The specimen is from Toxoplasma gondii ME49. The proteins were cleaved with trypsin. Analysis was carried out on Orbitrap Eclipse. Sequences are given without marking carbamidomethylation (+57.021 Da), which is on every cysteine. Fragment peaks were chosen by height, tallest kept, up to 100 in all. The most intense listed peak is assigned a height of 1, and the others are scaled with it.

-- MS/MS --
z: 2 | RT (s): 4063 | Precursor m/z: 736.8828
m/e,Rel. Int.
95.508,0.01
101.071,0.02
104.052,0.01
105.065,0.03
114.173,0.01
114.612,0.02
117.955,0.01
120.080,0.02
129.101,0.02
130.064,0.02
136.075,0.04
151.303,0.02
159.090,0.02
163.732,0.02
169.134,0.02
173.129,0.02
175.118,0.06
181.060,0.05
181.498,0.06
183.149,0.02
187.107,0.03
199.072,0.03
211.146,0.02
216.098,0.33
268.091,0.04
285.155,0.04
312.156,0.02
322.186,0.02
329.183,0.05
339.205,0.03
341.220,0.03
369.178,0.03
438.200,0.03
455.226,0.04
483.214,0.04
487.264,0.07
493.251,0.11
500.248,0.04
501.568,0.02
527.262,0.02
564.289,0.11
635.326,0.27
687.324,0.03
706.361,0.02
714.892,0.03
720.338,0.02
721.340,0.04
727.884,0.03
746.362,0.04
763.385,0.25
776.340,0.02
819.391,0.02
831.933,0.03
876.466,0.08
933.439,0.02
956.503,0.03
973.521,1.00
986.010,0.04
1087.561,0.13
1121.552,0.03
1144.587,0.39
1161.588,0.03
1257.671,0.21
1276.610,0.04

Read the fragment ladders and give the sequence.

In neutral form, the 2+ precursor at m/z 736.8828 has a mass of 1471.751 Da.

The y series is read from the C-terminus and starts from water plus a proton (19.018):
y1 175.118: +156.100 = R
y2 322.186: +147.068 = F
y4 493.251: +171.065 = a mass that would fit G + N
y5 564.289: +71.038 = A
y6 635.326: +71.037 = A
y7 763.385: +128.059 = Q
y8 876.466: +113.081 = L/I
y9 973.521: +97.055 = P
y10 1087.561: +114.040 = N
y11 1144.587: +57.026 = G
y12 1257.671: +113.084 = L/I
Spacing between the final y ion and MH+: 215.09 = a mass that would fit N + T, or Q + S

b series from the N-terminal end, starting value H+ (1.007):
b2 216.098: +215.091 = a mass that would fit N + T, or Q + S
b3 329.183: +113.085 = L/I
b5 500.248: +171.065 = a mass that would fit G + N

Putting the steps together: <gap 215.091>LGNPLQAA<gap 171.065>FR. This is not a full sequence. Each L may be isoleucine.

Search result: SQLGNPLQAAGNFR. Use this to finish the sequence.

215.091 = SQ (calculated 215.091)
171.065 = GN (calculated 171.064)
Its calculated mass is 1471.753 Da, and the precursor gives 1471.751.

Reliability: firm, 99%
Fragment ions: y9 973.521, y11 1144.587, b2 216.098, y6 635.326, y7 763.385, y12 1257.671, y10 1087.561, y5 564.289, y4 493.251, y8 876.466, y9(2+) 487.264, y1 175.118, b3 329.183, y7-NH3 746.362, b5 500.248, int(LGN) 285.155, y9-NH3 956.503, b2-NH3 199.072, int(PLQ) 339.205, b4-NH3 369.178, precursor-H2O(2+) 727.884, int(PL-CO) 183.149, b3-NH3 312.156, y2 322.186, F immonium 120.080, int(PL) 211.146, Q immonium 101.071